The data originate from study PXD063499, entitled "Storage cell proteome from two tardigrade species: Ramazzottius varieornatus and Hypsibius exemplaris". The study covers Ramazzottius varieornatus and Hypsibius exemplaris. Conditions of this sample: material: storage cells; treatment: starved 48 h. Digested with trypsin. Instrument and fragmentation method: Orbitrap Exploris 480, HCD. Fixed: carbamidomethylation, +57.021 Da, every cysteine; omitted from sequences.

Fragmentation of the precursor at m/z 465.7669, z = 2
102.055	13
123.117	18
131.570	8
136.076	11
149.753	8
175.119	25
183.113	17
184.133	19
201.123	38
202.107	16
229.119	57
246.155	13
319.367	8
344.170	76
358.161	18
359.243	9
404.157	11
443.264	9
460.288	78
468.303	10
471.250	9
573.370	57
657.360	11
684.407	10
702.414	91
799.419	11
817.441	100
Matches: {"LDELTALR": "99%"}
Molecular formula: C40H71N11O14
Calculated mass: 929.5182 Da
Share of listed intensity explained: 67%
Species: Hypsibius exemplaris
Residues whose order the peaks leave open: A6-L7
Interpreted peaks:
y1+ 175.119
y3+ 359.243
y4+ 460.288
y5+ 573.370
y6+ 702.414
y7+ 817.441
b2+ 229.119
b3+ 358.161
y4-NH3+ 443.264
y6-H2O+ 684.407
a2+ 201.123
immonium E 102.055